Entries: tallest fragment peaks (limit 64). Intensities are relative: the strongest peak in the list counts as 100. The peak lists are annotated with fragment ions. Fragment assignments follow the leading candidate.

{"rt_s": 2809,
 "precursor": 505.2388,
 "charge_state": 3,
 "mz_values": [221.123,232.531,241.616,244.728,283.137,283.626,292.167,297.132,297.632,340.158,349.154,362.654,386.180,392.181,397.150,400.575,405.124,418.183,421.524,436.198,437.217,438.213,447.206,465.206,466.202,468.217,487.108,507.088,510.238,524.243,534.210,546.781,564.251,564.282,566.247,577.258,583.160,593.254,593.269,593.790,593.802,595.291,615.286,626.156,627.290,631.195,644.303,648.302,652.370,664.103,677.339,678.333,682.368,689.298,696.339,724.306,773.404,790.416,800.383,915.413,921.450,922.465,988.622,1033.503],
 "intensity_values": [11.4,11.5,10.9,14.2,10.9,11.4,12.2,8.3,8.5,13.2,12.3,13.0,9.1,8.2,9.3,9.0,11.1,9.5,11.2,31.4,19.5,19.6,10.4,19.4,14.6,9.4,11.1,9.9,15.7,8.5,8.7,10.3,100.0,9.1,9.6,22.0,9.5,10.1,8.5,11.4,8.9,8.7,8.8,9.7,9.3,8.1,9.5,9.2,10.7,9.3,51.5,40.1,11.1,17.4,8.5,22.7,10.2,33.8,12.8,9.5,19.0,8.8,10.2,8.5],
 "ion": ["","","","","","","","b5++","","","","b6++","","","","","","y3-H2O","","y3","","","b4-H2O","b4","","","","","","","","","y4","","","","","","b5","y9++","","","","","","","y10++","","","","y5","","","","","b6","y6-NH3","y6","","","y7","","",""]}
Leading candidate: PETHQMLLQTC(+57.02)R [99%]
Modified residues: carbamidomethylation on C11; Error: -15.3 ppm; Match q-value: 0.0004; Measured neutral mass: 1512.695 Da; Specificity: one end was not made by the enzyme

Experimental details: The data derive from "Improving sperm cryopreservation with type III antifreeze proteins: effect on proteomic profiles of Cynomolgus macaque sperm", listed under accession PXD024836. Sample conditions: organism: Macaca fascicularis; material: sperm. Digestion of the proteins employed trypsin. MS instrument: timsTOF Pro.